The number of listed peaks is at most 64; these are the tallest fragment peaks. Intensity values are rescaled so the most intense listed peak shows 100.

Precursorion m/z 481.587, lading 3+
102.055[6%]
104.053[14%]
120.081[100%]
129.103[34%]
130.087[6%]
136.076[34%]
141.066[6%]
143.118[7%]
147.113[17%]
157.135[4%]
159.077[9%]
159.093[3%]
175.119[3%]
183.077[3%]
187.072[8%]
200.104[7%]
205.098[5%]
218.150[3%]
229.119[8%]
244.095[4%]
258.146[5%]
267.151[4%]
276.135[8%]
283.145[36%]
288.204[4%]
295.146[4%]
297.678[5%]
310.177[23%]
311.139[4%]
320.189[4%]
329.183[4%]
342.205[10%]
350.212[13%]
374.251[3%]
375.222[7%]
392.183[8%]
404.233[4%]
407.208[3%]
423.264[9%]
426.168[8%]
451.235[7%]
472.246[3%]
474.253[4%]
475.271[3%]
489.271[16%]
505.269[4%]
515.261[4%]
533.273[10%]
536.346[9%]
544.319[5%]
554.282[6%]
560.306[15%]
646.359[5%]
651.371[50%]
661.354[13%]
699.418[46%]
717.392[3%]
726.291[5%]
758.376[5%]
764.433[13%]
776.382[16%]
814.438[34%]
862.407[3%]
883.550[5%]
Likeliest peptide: MKFFLDTANVEK
ID confidence: 99%
Close rivals: n/a
Modifications: none; Bonds covered: 7 of 11; Protein: Probable transaldolase (tal, Q6LXP1); Protein's organism: Methanococcus maripaludis; Neutral mass: 1441.739 Da
Annotation:
102.055[6%] [imm(E)]
104.053[14%] [imm(M)]
120.081[100%] [imm(F)]
129.103[34%] [y1-H2O+]
130.087[6%] [y1-NH3+]
136.076[34%] [n/a]
141.066[6%] [n/a]
143.118[7%] [n/a]
147.113[17%] [y1+]
157.135[4%] [n/a]
159.077[9%] [n/a]
159.093[3%] [n/a]
175.119[3%] [n/a]
183.077[3%] [n/a]
187.072[8%] [n/a]
200.104[7%] [n/a]
205.098[5%] [n/a]
218.150[3%] [n/a]
229.119[8%] [n/a]
244.095[4%] [n/a]
258.146[5%] [y2-H2O+]
267.151[4%] [n/a]
276.135[8%] [n/a]
283.145[36%] [n/a]
288.204[4%] [n/a]
295.146[4%] [n/a]
297.678[5%] [n/a]
310.177[23%] [n/a]
311.139[4%] [n/a]
320.189[4%] [n/a]
329.183[4%] [n/a]
342.205[10%] [n/a]
350.212[13%] [n/a]
374.251[3%] [n/a]
375.222[7%] [y3+]
392.183[8%] [n/a]
404.233[4%] [n/a]
407.208[3%] [n/a]
423.264[9%] [n/a]
426.168[8%] [n/a]
451.235[7%] [n/a]
472.246[3%] [y4-NH3+]
474.253[4%] [n/a]
475.271[3%] [n/a]
489.271[16%] [y4+]
505.269[4%] [n/a]
515.261[4%] [n/a]
533.273[10%] [n/a]
536.346[9%] [n/a]
544.319[5%] [n/a]
554.282[6%] [b4+]
560.306[15%] [y5+]
646.359[5%] [n/a]
651.371[50%] [n/a]
661.354[13%] [y6+]
699.418[46%] [n/a]
717.392[3%] [n/a]
726.291[5%] [n/a]
758.376[5%] [y7-H2O+]
764.433[13%] [n/a]
776.382[16%] [y7+]
814.438[34%] [n/a]
862.407[3%] [n/a]
883.550[5%] [n/a]
Probably co-isolated: FYDIIYK (2+, m/z 481.26): y2+ (310.177), b2+ (311.139), y3+ (423.264), b3+ (426.168), y4+ (536.346), y5+ (651.371), y6+ (814.438)

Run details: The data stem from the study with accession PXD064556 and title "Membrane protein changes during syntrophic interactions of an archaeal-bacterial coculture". Species listed for the study: Nitratidesulfovibrio vulgaris str. Hildenborough and Methanococcus maripaludis S2. Sample details: material: whole cells; medium: CCMA medium, anaerobic, 37 °C; time: stationary phase. Protein digestion was performed with trypsin. Spectra were acquired by HCD fragmentation; the instrument was Orbitrap Exploris 480.